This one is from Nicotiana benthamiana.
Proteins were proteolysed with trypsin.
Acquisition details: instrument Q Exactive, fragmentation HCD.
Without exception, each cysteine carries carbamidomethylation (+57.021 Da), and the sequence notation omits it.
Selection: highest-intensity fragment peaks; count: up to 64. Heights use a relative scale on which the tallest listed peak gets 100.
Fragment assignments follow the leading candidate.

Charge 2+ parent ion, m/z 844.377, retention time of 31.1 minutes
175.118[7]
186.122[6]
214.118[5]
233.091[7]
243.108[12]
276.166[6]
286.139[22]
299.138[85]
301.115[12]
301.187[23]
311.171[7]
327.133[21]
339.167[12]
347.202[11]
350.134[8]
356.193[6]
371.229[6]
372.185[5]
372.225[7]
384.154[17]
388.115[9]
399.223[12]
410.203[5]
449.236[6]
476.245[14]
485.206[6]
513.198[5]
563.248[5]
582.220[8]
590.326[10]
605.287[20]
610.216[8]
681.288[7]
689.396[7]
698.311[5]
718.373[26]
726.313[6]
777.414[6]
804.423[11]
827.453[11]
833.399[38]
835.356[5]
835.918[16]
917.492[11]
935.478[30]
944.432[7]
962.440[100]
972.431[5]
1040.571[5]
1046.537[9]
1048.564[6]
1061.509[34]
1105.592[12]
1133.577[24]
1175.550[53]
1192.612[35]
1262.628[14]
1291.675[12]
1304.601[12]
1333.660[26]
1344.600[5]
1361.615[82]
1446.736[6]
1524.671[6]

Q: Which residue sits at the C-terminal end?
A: Arginine (R).

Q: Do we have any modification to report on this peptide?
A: No, there is none to report.

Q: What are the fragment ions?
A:
- 175.12: y1
- 276.17: y2
- 347.20: y3
- 476.25: y4
- 605.29: y5
- 718.37: y6
- 833.40: y7
- 962.44: y8
- 1061.51: y9
- 1175.55: y10
- 1304.60: y11
- 1361.62: y12
- 1524.67: y13
- 327.13: b2
- 384.15: b3
- 513.20: b4
- 726.31: b6
- 944.43: y8-H2O
- 1344.60: y12-NH3
- 610.22: b5-NH3
- 299.14: a2
- 485.21: a4
- 698.31: a6
- 186.12: int NV-CO
- 214.12: int NV
- 301.12: int GEN
- 350.13: int YGE

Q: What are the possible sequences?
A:
1. YYGENVEDIEEATR	0.99

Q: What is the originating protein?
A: Isoflavone 2'-hydroxylase-like (LOC104242824, A0A1U7YBQ6, Nicotiana sylvestris), residues 199 to 212; the same sequence is also encoded elsewhere (other genes: 2).

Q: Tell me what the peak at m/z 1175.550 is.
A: m/z 1175.550 is assigned as y10, that is, the last 10 residues (NVEDIEEATR), charge 1+.

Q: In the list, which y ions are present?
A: y1, y2, y3, y4, y5, y6, y7, y8, y9, y10, y11, y12 and y13.